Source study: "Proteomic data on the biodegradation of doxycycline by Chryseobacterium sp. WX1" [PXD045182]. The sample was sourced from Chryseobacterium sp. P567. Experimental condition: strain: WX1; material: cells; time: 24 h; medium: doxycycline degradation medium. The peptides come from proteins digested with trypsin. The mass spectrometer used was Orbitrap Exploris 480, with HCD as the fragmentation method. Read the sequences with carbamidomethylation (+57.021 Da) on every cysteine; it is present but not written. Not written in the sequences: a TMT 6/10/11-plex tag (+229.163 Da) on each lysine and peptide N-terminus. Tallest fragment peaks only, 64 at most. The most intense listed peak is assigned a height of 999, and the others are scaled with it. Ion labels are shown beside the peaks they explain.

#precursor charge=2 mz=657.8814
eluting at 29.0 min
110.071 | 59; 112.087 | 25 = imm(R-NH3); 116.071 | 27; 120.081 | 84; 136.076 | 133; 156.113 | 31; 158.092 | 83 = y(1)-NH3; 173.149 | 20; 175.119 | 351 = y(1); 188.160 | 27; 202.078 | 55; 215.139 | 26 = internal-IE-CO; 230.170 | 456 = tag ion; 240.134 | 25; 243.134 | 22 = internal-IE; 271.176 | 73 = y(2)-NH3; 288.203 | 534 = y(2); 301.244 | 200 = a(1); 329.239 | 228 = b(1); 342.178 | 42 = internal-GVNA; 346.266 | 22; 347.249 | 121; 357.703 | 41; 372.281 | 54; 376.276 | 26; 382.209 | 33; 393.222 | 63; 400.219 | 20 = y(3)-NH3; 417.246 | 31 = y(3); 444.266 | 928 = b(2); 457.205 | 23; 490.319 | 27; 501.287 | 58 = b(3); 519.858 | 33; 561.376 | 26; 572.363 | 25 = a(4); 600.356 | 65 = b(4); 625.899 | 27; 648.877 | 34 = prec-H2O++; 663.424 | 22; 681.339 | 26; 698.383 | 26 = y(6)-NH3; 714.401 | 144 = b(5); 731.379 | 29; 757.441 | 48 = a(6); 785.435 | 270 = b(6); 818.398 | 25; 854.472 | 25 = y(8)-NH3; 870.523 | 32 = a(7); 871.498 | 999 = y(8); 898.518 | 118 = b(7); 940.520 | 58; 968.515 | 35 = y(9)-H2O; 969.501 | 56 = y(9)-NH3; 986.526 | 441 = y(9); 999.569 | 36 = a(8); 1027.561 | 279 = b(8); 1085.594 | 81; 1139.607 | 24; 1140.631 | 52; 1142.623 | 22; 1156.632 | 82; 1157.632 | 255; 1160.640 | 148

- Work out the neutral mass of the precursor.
  Applying (m/z − 1.00728) × 2 yields 1313.748 Da.

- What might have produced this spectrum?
  VN(deam)GVNAIEIR
Match confidence: 99%
Next best: nothing close

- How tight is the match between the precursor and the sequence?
  Error in ppm: -1.8 (calculated m/z 657.8826).